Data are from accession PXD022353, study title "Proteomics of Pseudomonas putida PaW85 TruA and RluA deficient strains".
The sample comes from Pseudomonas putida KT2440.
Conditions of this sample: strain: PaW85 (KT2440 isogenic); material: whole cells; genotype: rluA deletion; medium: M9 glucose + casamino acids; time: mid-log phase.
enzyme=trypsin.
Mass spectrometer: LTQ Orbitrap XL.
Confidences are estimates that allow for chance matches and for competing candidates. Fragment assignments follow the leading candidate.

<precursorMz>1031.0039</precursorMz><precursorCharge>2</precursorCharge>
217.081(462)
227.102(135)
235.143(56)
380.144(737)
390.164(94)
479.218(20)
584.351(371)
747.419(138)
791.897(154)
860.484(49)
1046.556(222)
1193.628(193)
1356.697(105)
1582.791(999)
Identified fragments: 584.35: y5, 747.42: y6 +Y, 860.48: y7 +L, 1046.56: y9 +GE, 1193.63: y10 +F, 1356.70: y11 +Y, 1582.79: y13 +PE, 791.90: y13^2, 217.08: b2 +SE, 380.14: b3 +Y, 479.22: b4 +V, 227.10: internal-PE, 390.16: internal-PEY
Top candidate: SEYVPEYFGELYPALQR
Certainty: 99%
Chemical formula: C97H137N21O29
Error: +2.0 ppm
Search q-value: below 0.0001
Source protein: D-2-hydroxyglutarate dehydrogenase (ydiJ, Q88EH0)
Residues whose order the peaks leave open: S1-E2, P5-E6, G9-E10, P13-R17